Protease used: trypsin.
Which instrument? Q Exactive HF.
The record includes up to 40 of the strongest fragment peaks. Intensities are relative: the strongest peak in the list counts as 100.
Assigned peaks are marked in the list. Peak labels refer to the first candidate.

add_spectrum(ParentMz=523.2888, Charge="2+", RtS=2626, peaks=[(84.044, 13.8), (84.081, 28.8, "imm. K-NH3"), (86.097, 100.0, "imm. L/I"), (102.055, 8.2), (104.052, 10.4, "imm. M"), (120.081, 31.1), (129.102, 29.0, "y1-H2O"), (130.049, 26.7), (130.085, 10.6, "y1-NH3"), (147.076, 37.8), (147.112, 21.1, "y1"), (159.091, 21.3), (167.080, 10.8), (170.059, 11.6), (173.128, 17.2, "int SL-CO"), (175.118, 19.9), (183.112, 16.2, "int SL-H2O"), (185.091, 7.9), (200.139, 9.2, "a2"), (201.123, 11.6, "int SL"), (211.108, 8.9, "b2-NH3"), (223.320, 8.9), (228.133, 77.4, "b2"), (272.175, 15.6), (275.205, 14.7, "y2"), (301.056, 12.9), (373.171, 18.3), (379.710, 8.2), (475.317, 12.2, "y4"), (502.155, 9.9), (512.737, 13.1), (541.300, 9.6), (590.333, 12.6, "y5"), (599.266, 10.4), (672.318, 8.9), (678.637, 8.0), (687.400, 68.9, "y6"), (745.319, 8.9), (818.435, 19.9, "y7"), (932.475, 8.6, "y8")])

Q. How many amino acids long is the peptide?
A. Number of residues: 9.

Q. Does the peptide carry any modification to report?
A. No, none.

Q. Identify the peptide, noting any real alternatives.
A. LNMPDSLKK (confidence 0.99)

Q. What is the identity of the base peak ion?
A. It is imm. L/I at m/z 86.097: the immonium ion of leucine or isoleucine.

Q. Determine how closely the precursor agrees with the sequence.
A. Theoretical m/z = 523.2892, thus error = -0.7 ppm.